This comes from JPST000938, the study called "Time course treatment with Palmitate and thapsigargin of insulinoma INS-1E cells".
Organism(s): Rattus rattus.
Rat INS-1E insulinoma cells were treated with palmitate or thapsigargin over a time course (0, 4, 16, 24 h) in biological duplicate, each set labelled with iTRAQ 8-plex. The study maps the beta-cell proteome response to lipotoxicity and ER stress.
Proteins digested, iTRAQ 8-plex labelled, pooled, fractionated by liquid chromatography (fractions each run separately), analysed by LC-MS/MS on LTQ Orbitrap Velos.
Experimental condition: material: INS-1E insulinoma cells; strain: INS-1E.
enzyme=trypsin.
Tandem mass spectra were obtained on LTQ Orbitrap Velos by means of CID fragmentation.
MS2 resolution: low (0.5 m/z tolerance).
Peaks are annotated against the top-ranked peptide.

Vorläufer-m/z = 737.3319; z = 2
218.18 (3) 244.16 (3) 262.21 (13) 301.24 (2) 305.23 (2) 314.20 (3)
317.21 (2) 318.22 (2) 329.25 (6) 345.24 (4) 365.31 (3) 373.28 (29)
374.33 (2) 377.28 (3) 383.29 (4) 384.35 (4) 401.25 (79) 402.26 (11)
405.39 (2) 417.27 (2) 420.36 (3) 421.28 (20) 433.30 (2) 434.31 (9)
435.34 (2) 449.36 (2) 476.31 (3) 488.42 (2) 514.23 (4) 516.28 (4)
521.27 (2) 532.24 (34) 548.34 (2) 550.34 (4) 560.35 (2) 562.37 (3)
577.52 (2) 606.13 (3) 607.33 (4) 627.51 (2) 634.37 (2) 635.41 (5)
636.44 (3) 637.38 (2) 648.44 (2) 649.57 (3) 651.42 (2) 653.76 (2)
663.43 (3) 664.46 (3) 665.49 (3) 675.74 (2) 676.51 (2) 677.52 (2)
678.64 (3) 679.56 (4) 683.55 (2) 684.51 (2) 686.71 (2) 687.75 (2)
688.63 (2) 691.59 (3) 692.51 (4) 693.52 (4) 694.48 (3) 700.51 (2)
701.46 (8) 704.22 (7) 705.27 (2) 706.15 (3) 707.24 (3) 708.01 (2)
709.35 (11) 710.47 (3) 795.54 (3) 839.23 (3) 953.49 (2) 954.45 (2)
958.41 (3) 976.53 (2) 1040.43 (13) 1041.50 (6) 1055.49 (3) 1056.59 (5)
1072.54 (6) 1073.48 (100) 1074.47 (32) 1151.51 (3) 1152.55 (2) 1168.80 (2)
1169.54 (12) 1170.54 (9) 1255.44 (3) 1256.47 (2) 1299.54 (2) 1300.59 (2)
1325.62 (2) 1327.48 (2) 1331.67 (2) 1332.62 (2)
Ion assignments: y3-H2O+ 383.29; y3+ 401.25; y3+ isotope 402.26; b1+ 434.31; b1+ isotope 435.34; y4+ 516.28; b2+ 521.27; a3+ 607.33; b3+ 635.41; b4+ 795.54; y7+ 953.49; y7+ isotope 954.45; b5+ 958.41; y8+ 1040.43; y8+ isotope 1041.50; b6-H2O+ 1055.49; b6+ 1073.48; b6+ isotope 1074.47; b7+ 1170.54; b8+ 1299.54; b8+ isotope 1300.59
Call: (itraq8)-ESNC(cam)YDPER
Reliability: high, 99%
Not ruled out: none
Modified residues: an iTRAQ 8-plex tag on the N-terminus and carbamidomethylation on C4
Molecular formula: C53[13C]7H92N17[15N]O23S
Calculated mass: 1472.6509 Da
Precursor mass error: -1.1 ppm
Matched intensity: 48%
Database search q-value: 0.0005
Precursor neutral mass: 1472.649 Da